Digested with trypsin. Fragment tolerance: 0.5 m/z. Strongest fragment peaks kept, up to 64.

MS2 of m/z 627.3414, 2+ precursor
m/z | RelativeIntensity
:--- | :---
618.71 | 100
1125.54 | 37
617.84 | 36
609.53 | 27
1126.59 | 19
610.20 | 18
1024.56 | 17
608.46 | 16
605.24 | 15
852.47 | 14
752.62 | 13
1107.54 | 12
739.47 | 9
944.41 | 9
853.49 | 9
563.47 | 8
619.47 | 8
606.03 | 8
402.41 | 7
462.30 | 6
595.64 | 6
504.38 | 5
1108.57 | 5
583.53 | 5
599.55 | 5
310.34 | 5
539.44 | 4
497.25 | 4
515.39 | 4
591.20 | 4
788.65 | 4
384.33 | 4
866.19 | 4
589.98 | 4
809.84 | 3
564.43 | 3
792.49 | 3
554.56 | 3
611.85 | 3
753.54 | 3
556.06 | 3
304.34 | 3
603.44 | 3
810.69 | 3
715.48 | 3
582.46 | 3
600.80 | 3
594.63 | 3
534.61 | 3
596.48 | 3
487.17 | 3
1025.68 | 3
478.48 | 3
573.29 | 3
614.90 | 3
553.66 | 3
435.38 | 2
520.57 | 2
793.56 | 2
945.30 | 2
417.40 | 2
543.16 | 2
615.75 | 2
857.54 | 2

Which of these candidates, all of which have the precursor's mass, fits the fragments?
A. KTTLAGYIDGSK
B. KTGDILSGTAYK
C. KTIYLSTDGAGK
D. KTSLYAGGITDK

B - KTGDILSGTAYK.

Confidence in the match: 0.99
Peak identities: 739.47 (y7) | 852.47 (y8) | 1024.56 (y10) | 1125.54 (y11) | 563.47 (y11^2+) | 515.39 (b5) | 715.48 (b7) | 944.41 (b10) | 1107.54 (b11) | 497.25 (b5-18) | 610.20 (b6-18) | 618.71 (prec-18^2+) | 853.49 (y8 isotope) | 945.30 (b10 isotope) | 1025.68 (y10 isotope) | 1126.59 (y11 isotope)